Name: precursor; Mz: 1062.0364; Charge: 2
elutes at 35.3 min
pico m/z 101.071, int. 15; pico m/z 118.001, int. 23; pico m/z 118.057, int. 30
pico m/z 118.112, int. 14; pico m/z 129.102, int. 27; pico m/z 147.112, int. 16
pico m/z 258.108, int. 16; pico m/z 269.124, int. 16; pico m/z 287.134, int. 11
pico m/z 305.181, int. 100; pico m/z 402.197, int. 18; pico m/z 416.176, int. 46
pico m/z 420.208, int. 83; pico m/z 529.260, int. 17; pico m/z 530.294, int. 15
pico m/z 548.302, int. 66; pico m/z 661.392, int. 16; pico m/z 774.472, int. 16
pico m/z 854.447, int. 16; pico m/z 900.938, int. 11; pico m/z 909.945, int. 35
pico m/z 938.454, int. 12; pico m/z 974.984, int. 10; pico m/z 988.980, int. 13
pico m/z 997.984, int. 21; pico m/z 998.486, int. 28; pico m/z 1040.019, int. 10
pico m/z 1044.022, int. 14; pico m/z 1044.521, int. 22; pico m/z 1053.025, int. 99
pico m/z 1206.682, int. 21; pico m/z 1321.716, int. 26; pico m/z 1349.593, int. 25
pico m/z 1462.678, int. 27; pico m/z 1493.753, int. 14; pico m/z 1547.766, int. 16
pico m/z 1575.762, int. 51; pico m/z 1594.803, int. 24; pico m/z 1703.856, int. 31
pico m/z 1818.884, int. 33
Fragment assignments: 147.112 y1 +K | 305.181 y3 +GT | 420.208 y4 +D | 548.302 y5 +K | 661.392 y6 +I | 774.472 y7 +L | 1206.682 y10 +RFE | 1321.716 y11 +D | 1493.753 y13 +GD | 1594.803 y14 +T | 854.447 y15^2 +I | 287.134 b3 +GTQ | 416.176 b4 +E | 529.260 b5 +I | 1349.593 b12 | 1462.678 b13 +L | 1575.762 b14 +I | 1703.856 b15 +K | 1818.884 b16 +D | 909.945 b16^2 | 938.454 b17^2 +G | 988.980 b18^2 +T | 129.102 y1-H2O | 402.197 y4-H2O | 530.294 y5-H2O | 269.124 b3-H2O | 900.938 b16-H2O^2 | 1547.766 a14 | 1053.025 p-H2O^2 | 258.108 internal QE | 101.071 imm. Q
First choice: GTQEITGDDRFELIKDGTK (confident)
Mods: none | Calculated mass: 2122.0542 Da | Explained intensity: 84% | Cleavages seen: 13 of 18 | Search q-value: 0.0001 | From protein: Titin (TTN, Q8WZ42) | Residues the ladder does not order: G1-Q3, G7-D8, R10-E12

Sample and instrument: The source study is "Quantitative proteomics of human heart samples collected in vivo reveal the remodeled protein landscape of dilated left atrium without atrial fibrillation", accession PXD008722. Species: Homo sapiens. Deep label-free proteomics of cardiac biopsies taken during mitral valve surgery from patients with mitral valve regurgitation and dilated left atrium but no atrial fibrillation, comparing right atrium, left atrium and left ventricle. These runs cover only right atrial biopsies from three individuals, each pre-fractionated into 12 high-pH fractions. Proteolysis was carried out with trypsin. Note that the data were acquired on Q Exactive with HCD fragmentation.